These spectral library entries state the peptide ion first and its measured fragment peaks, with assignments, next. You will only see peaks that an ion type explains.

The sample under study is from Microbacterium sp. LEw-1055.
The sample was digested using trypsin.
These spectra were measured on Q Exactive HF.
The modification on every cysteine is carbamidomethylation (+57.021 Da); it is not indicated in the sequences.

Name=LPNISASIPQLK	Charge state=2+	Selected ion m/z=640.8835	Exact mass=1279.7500
m/z  интенсивность  отнесение
485.308  100.00  y4
212.103  79.98  internal-PN
325.188  47.66  b3
226.119  41.38  internal-PQ
843.498  30.91  y8
756.449  28.32  y7
183.149  26.86  a2
211.143  21.09  b2
260.197  20.25  y2
200.139  18.60  internal-NI-CO
129.102  18.30  y1-H2O
339.202  17.93  internal-IPQ
147.113  15.65  y1
242.150  14.12  internal-QL
228.135  14.03  internal-NI
184.108  7.90  internal-PN-CO
1070.629  6.09  y10
297.191  5.68  a3
685.423  5.19  y6
956.576  5.06  y9
130.086  4.86  y1-NH3
371.232  4.31  y3-NH3
101.071  4.25  immonium Q
Probability correct: 99%

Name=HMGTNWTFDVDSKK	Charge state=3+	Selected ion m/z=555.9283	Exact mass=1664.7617
m/z  интенсивность  отнесение
159.092  100.00  immonium W
129.102  73.91  y1-H2O
120.081  64.35  immonium F
269.107  28.63  b2
216.134  22.66  internal-SK
362.240  19.92  y3
838.427  19.92  y7
541.221  18.80  b5
691.359  15.90  y6
147.112  9.29  y1
263.103  8.33  internal-FD
198.123  7.73  internal-SK-H2O
477.266  6.73  y4
727.294  6.53  b6
576.332  5.65  y5
Probability correct: 99%